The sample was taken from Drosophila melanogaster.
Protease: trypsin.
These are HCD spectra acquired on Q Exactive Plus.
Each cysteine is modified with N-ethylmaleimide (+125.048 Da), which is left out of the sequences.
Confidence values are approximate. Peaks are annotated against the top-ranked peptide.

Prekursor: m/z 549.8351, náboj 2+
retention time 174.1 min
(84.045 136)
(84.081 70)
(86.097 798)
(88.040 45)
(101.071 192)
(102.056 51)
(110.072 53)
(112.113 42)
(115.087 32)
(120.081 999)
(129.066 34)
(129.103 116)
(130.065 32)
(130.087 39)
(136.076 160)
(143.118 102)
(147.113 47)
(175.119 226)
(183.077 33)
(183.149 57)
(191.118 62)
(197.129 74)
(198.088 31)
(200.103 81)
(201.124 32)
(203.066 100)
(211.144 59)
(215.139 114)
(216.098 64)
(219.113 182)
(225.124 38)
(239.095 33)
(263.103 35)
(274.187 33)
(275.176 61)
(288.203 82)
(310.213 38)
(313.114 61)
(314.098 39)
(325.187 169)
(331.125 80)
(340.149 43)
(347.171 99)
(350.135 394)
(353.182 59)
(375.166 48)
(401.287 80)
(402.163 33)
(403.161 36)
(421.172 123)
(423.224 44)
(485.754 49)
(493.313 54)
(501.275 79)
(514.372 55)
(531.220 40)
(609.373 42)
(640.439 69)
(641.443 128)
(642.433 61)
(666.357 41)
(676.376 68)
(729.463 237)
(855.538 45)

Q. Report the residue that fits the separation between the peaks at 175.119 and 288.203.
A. Gap: 113.084 | Match: leucine or isoleucine (L/I) | Residue mass: 113.084

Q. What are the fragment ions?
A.
ion	m/z
L/I immonium	86.10
y6	729.46
y1	175.12
a1	101.07
Q-NH3 immonium	84.05
y2	288.20
b2	200.10
y3	401.29
y5	642.43
b4-NH3	353.18
y4	514.37
b2-NH3	183.08

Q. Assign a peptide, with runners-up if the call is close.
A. QAGISQILIR [99%]

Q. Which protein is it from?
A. Protein mini spindles (msps, Q9VEZ3), residues 627 to 636; number of other genes with the same peptide: 1.